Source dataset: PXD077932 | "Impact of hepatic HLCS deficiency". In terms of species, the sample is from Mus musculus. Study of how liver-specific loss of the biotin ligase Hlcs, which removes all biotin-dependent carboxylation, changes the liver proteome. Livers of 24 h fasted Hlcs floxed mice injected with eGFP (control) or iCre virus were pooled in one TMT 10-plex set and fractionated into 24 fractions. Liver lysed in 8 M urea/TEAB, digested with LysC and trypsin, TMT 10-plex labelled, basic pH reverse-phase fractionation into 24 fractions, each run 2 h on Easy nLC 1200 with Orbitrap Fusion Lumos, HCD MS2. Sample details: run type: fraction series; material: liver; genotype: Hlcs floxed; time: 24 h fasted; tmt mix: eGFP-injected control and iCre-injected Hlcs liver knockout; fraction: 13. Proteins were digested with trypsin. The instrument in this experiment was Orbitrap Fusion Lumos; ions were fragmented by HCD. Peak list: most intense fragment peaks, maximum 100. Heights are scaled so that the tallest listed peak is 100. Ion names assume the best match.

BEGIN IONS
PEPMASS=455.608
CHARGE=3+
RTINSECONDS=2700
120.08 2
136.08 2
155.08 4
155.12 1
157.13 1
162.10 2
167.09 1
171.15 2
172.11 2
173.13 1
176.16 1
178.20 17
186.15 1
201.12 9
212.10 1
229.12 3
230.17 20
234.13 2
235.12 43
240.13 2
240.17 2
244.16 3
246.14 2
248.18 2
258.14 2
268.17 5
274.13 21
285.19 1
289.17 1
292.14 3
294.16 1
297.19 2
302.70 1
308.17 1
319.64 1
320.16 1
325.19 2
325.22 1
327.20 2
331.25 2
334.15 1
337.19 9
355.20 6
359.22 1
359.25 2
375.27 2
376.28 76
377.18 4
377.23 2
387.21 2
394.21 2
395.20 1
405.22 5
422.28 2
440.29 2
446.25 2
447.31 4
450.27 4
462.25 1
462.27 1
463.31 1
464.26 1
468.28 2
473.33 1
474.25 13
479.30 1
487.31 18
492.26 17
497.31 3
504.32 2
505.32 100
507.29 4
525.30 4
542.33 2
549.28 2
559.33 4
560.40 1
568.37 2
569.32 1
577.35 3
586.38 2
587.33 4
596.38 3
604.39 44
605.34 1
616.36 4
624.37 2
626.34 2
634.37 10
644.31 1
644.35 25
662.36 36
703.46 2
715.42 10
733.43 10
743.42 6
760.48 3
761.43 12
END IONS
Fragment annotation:
155.08	PG internal
173.13	LS-CO internal
201.12	LS internal
229.12	VE internal
230.17	whole tag
235.12	b2
240.13	GLS-H2O internal
244.16	y2-H2O++
258.14	GLS internal
268.17	PGL internal
274.13	b3-H2O
292.14	b3
302.70	y3++
355.20	PGLS internal
359.25	y1-NH3
376.28	y1
377.23	a4
387.21	b4-H2O
405.22	b4
464.26	a5
468.28	PGLSI internal
474.25	b5-H2O
487.31	y2-H2O
492.26	b5
505.32	y2
525.30	PGLSIG internal
577.35	a6
586.38	y3-H2O
587.33	b6-H2O
604.39	y3
605.34	b6
634.37	a7
644.35	b7-H2O
662.36	b7
703.46	y4
733.43	a8
743.42	b8-H2O
760.48	y5
761.43	b8
First choice: HPGLSIGVVEK(tmt)
Reliability: secure, 99%
Modifications: a TMT 6/10/11-plex tag on K11
Theoretical neutral mass: 1363.8026 Da
Bonds covered: 9 of 10
Protein match: L-2-hydroxyglutarate dehydrogenase, mitochondrial (L2hgdh, Q91YP0)